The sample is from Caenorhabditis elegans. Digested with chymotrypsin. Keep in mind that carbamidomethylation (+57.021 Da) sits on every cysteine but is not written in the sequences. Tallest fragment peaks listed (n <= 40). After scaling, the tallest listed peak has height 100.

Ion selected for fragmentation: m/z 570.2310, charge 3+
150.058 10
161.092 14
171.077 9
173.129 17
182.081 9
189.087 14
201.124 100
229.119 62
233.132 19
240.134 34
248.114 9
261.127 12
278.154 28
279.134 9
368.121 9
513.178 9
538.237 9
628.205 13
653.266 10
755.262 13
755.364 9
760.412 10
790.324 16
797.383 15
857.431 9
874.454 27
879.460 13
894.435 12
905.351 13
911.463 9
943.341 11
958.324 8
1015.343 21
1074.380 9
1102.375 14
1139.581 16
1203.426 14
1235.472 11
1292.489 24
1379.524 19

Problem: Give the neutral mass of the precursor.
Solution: 1707.671 Da, from (m/z − 1.00728) × 3.

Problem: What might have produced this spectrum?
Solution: VETSGSNEDHDMEKM 99%

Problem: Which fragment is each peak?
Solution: 150.058: y1 | 161.092: int(TS-28) | 171.077: int(TS-18) | 189.087: int(TS) | 201.124: a2 | 229.119: b2 | 261.127: y2-17 | 278.154: y2 | 368.121: int(DHD) | 513.178: int(HDME) | 538.237: y4 | 653.266: y5 | 790.324: y6 | 905.351: y7 | 1235.472: y10 | 1292.489: y11 | 1379.524: y12

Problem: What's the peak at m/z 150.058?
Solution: The peak at m/z 150.058 is y1: the last residue (M), charge 1+.

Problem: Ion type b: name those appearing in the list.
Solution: b2.

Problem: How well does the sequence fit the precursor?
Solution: Calculated m/z: 570.2311; error: -0.3 ppm.

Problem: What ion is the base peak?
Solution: The ion a2 accounts for m/z 201.124: the first 2 residues (VE), charge 1+, minus CO.